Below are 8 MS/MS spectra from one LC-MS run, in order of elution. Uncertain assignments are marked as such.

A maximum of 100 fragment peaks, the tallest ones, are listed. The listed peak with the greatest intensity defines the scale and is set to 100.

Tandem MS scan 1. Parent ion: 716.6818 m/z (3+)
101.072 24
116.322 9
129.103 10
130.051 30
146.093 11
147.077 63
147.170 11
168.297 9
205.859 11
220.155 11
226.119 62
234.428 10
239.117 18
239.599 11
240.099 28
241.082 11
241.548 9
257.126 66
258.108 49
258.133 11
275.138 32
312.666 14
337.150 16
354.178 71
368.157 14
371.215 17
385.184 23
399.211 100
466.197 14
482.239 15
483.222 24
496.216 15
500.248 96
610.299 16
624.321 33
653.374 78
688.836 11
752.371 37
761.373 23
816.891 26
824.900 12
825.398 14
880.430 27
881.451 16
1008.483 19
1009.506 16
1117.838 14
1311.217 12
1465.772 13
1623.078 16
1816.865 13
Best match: RGGGAPQQQQQQQQQPQQQ
Probability: 0.90
Formula: C85H138N34O32
Theoretical neutral mass: 2147.0216 Da
Precursor mass error: +0.9 ppm
Precursor neutral mass: 2147.024 Da
Order not fixed by the main ion series: R1-A5, P6-Q7, P16-Q17
Fragment assignments: 399.211: b5 | 500.248: y4 | 354.178: internal PQQ | 257.126: y2-H2O | 147.077: y1 | 226.119: internal PQ | 258.108: y2-NH3 | 752.371: b8 | 624.321: b7 | 275.138: y2 | 130.051: y1-NH3 | 880.430: b9 | 101.072: imm(Q) | 483.222: y4-NH3 | 385.184: y3-H2O | 1008.483: b10 | 371.215: a5 | 610.299: internal PQQQQ | 482.239: y4-H2O | 825.398: b15 2+ isotope | 312.666: b7 2+ | 824.900: b15 2+

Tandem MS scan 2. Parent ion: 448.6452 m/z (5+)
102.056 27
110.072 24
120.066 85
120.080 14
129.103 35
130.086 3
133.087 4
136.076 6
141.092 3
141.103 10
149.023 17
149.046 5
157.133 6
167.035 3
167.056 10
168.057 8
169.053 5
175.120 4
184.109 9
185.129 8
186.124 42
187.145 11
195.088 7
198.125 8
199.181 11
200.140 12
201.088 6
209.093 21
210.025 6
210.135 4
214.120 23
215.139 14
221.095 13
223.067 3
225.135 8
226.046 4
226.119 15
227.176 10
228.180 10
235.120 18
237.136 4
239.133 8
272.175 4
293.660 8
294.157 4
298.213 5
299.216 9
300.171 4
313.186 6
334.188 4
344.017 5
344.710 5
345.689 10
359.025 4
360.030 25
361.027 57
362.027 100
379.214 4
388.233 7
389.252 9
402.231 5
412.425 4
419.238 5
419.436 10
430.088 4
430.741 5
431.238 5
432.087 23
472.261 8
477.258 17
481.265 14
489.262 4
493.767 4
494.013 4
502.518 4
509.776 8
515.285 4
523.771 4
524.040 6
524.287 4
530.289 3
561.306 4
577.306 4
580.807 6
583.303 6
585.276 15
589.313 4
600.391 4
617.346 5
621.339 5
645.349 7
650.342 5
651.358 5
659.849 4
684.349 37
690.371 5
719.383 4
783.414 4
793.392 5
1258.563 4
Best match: NKPHVNIGTIGHVDHGKTTLT
Probability: 0.90
Formula: C97H159N31O30
Theoretical neutral mass: 2238.1869 Da
Precursor mass error: +1.2 ppm
Precursor neutral mass: 2238.190 Da
Order not fixed by the main ion series: N1-H4, V5-N6, G11-D14, H15-L20
Fragment assignments: 120.066: y1 | 102.056: y1-H2O | 110.072: imm(H) | 477.258: b4 | 226.119: b2-NH3 | 481.265: b9 2+ | 215.139: y2-H2O | 345.689: b6 2+ | 239.133: b4 2+ | 472.261: b9-H2O 2+ | 225.135: b2-H2O | 583.303: y11 2+ | 430.741: b8 2+ | 402.231: b7 2+ | 690.371: b6 | 294.157: internal GHV | 379.214: y7 2+ | 334.188: internal PHV

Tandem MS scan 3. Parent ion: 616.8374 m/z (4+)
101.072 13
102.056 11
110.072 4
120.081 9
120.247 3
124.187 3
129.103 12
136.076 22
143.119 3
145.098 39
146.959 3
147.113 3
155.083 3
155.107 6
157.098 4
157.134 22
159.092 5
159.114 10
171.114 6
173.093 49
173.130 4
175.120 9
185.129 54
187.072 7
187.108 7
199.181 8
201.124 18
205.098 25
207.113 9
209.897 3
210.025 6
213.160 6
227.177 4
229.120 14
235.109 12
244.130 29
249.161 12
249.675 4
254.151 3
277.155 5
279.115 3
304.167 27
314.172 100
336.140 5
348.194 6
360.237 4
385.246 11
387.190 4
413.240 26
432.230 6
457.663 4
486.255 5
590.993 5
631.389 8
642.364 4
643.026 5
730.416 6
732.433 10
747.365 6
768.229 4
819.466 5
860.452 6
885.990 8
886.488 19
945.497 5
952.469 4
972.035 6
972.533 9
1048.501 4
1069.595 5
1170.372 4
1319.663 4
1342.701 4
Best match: TAAYIATPGKGILAADESTGTIGKR at M+2
Probability: 0.90
Formula: C107H180N30O36
Theoretical neutral mass: 2461.3177 Da
Protein match: Fructose-bisphosphate aldolase (AXG93_4324s1250, A0A176VZW8)
Protein's organism: Marchantia polymorpha
Precursor neutral mass: 2463.320 Da (M+2 peak)
Order not fixed by the main ion series: T1-A2, Y4-I5, A6-T7, P8-E17, G20-I22, G23-K24
Fragment assignments: 173.093: b2 | 145.098: a2 | 244.130: b3 | 136.076: imm(Y) | 886.488: y18 2+ isotope | 102.056: imm(E) | 732.433: y7 | 972.533: y20 2+ isotope | 175.120: y1 | 885.990: y18 2+ | 631.389: y6 | 348.194: internal AYI | 972.035: y20 2+ | 819.466: y8 | 590.993: y18 3+ | 360.237: y3 | 155.083: b2-H2O

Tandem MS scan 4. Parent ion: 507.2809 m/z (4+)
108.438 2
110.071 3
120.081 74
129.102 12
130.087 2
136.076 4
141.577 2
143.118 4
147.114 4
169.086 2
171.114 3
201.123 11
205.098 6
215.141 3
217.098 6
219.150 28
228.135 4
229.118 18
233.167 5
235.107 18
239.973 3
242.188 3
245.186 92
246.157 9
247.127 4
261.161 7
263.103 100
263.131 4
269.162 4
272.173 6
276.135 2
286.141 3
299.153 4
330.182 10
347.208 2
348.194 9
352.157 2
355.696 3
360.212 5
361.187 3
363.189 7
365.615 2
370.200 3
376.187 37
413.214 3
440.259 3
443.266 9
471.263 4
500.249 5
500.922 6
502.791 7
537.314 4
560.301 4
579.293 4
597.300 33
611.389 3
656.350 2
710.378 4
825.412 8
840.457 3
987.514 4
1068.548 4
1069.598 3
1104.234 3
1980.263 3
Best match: VFGALKGALDGGLDIPHSEK at M+2
Probability: 0.90
Formula: C91H146N24O28
Theoretical neutral mass: 2023.0738 Da
Precursor neutral mass: 2025.094 Da (M+2 peak)
Order not fixed by the main ion series: V1-L13, S18-E19
Fragment assignments: 120.081: imm(F) | 597.300: y5 | 219.150: a2 | 129.102: y1-H2O | 825.412: y7 | 363.189: y3 | 500.249: y4 | 228.135: internal GGL | 579.293: y5-H2O | 710.378: y6 | 147.114: y1 | 299.153: y5 2+ | 413.214: y7 2+ | 286.141: internal LDG | 355.696: y6 2+ | 110.071: imm(H) | 276.135: internal FGA | 130.087: y1-NH3

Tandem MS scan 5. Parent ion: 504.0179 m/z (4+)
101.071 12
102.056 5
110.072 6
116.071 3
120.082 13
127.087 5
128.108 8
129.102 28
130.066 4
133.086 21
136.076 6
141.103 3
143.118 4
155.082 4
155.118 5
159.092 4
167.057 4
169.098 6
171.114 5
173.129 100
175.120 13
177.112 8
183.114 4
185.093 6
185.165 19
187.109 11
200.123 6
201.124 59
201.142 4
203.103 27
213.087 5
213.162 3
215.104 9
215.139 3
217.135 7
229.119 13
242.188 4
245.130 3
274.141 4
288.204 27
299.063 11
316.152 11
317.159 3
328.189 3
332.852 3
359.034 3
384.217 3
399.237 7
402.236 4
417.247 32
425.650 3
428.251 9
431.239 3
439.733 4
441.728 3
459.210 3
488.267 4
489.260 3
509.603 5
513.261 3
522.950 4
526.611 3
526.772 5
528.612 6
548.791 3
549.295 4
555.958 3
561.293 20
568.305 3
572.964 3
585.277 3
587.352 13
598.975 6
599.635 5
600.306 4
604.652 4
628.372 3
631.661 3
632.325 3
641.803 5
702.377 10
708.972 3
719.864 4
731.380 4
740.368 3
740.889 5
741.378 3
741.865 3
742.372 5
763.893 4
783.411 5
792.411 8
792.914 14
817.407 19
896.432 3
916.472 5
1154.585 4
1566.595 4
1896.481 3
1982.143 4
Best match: TVDLGPFKHTVDDGLELR at M+1
Probability: 0.99
Formula: C89H142N24O29
Theoretical neutral mass: 2011.0375 Da
Precursor neutral mass: 2012.042 Da (M+1 peak)
Order not fixed by the main ion series: T1-V2, P6-K8, H9-T10
Fragment assignments: 173.129: a2 | 201.124: b2 | 417.247: y3 | 288.204: y2 | 817.407: y7 | 792.914: y14 2+ isotope | 175.120: y1 | 587.352: y5 | 120.082: imm(F) | 229.119: internal DL | 187.109: internal VD-CO | 316.152: b3 | 702.377: y6 | 215.104: internal VD | 792.411: y14 2+ | 217.135: internal PF-CO | 399.237: y3-H2O | 528.612: y14 3+ | 200.123: y3-H2O 2+ | 110.072: imm(H) | 916.472: y8 | 102.056: imm(E) | 171.114: internal LG | 742.372: b14 2+ isotope | 509.603: y13 3+ | 127.087: internal GP-CO | 783.411: y14-H2O 2+ | 549.295: b10 2+ isotope | 155.082: internal GP | 763.893: y13 2+ | 143.118: internal LG-CO | 1154.585: y10 | 604.652: y16 3+ | 183.114: b2-H2O | 548.791: b10 2+ | 328.189: internal VDL | 489.260: b9-H2O 2+ | 741.865: b14 2+ | 245.130: internal PF

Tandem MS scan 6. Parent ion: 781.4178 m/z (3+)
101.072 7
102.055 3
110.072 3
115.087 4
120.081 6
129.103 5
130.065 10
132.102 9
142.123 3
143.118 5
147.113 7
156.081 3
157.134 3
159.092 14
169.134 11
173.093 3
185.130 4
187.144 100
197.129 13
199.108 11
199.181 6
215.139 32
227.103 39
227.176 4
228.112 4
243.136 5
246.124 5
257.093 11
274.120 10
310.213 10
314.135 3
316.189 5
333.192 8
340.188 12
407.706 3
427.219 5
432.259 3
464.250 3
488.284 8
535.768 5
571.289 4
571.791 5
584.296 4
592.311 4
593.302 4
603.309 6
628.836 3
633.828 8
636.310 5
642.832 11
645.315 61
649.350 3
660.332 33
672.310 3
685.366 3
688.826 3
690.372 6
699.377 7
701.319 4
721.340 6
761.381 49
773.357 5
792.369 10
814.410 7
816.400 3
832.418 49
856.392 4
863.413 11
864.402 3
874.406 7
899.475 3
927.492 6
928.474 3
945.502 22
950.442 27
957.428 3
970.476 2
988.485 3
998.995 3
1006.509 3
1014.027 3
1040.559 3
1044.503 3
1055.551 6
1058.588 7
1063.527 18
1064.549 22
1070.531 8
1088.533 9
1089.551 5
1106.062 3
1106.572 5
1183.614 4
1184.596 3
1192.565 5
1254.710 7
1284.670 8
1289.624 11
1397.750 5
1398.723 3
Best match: TITGFQTHTTPVLLATGDRAEL
Probability: 0.99
Formula: C103H168N28O34
Theoretical neutral mass: 2341.2278 Da
Precursor mass error: +1.6 ppm
Precursor neutral mass: 2341.232 Da
Order not fixed by the main ion series: T1-I2, G4-T10, R19-E21
Fragment assignments: 187.144: a2 | 832.418: y8 | 761.381: y7 | 660.332: y6 | 215.139: b2 | 1064.549: y20 2+ | 945.502: y9 | 197.129: b2-H2O | 199.108: internal TP | 642.832: b12 2+ | 310.213: internal PVL | 1088.533: b10 | 132.102: y1 | 488.284: y4 | 1284.670: b12 | 633.828: b12-H2O 2+ | 1070.531: b10-H2O | 814.410: y8-H2O | 101.072: imm(Q) | 1058.588: y10 | 699.377: b13 2+ | 1254.710: y12 | 120.081: imm(F) | 199.181: internal LL-CO | 603.309: y5 | 927.492: y9-H2O | 1055.551: y20-H2O 2+ | 690.372: b13-H2O 2+ | 316.189: b3 | 535.768: b10-H2O 2+ | 243.136: y2-H2O | 1397.750: b13 | 1106.572: b21 2+ isotope | 227.176: internal LL | 593.302: b11 2+ | 185.130: internal LA | 584.296: b11-H2O 2+ | 407.706: y8-H2O 2+ | 1106.062: b21 2+ | 157.134: internal LA-CO | 928.474: y9-NH3 | 173.093: internal AT | 464.250: y9-H2O 2+ | 102.055: imm(E) | 110.072: imm(H) | 1014.027: y19 2+ | 970.476: b9-NH3

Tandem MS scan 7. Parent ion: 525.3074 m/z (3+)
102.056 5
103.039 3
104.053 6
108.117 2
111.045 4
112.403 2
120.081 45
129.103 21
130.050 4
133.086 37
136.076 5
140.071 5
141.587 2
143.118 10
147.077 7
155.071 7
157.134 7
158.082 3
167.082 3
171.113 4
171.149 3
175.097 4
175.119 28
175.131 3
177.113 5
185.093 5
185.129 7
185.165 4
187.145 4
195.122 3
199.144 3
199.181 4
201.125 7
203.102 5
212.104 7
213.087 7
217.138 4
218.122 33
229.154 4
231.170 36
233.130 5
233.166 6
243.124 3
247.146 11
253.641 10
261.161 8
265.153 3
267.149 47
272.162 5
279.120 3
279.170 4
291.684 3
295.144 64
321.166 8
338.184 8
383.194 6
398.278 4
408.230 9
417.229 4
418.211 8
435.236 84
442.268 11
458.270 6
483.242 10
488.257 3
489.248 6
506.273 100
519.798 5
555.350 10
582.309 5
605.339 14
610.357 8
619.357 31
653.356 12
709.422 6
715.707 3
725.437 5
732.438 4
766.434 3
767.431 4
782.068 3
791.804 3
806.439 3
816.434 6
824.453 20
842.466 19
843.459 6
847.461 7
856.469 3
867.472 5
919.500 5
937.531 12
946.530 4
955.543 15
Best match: ETGIKVVDLLAPYR
Probability: 0.90
Formula: C72H120N18O21
Theoretical neutral mass: 1572.8875 Da
Precursor mass error: +8.1 ppm
Protein match: ATP synthase subunit beta, chloroplastic (atpB, P06284)
Protein's organism: Marchantia polymorpha
Precursor neutral mass: 1572.900 Da
Order not fixed by the main ion series: E1-K5
Fragment assignments: 506.273: y4 | 435.236: y3 | 218.122: y3 2+ | 619.357: y5 | 175.119: y1 | 824.453: b8-H2O | 842.466: b8 | 955.543: b9 | 937.531: b9-H2O | 442.268: internal KVVD | 253.641: y4 2+ | 143.118: internal GI-CO | 610.357: b6-H2O | 418.211: y3-NH3 | 338.184: y2 | 847.461: y7 | 157.134: internal LA-CO | 213.087: b2-H2O | 185.129: internal LA | 383.194: b4-H2O | 489.248: y4-NH3 | 709.422: b7-H2O | 136.076: imm(Y) | 272.162: internal TGI | 102.056: a1 | 203.102: a2 | 171.113: internal GI | 398.278: internal GIKV | 946.530: y8 | 732.438: y6 | 265.153: b5 2+ | 199.144: internal VV | 171.149: internal VV-CO

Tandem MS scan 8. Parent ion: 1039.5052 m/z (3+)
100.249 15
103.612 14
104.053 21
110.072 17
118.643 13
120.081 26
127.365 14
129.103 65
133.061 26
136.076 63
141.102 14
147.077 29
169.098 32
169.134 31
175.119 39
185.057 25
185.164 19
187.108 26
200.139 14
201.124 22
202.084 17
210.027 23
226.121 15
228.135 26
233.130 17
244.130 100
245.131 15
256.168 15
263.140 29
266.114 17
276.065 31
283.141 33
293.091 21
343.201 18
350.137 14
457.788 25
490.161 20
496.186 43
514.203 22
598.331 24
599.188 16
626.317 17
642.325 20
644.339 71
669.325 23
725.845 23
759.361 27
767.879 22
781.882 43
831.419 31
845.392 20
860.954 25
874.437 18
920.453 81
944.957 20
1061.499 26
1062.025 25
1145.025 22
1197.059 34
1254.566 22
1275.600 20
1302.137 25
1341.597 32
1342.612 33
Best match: C[Carbamidomethyl]DVDIRKDLYGNIVLSGGTTM[Oxidation]FPGISDR at M+1
Probability: 0.75
Other candidates: C[Carbamidomethyl]DVDIRKDLYGN[Deamidated]IVLSGGTTM[Oxidation]FPGISDR (confidence 0.10)
The extra dalton could be deamidation or an isotope peak.
Protein match: Actin (AXG93_763s1210, A0A176WPQ5)
Protein's organism: Marchantia polymorpha
Precursor neutral mass: 3115.494 Da (M+1 peak)
Fragment assignments, assuming the first: 644.339: y6 | 136.076: imm(Y) | 781.882: b13 2+ | 175.119: y1 | 1341.597: y13 | 831.419: b14 2+ | 276.065: b2 | 120.081: imm(F) | 1254.566: y12 | 104.053: imm(M) | 490.161: b4 | 874.437: y8-CH4SO | 202.084: internal SGG | 626.317: y6-H2O | 350.137: internal TTM[Oxidation]

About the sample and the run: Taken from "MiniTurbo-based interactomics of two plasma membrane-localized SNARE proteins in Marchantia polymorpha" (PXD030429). organism=Marchantia polymorpha. The study sets up miniTurbo-based proximity biotin labelling in the liverwort Marchantia polymorpha, using the plasma membrane SNARE proteins MpSYP12A and MpSYP13B as baits. Streptavidin pulldowns are compared with a Myc co-immunoprecipitation approach to identify candidate interactors of each SNARE. Peptides were produced with trypsin as the protease. Spectra from Q Exactive, fragmentation method HCD.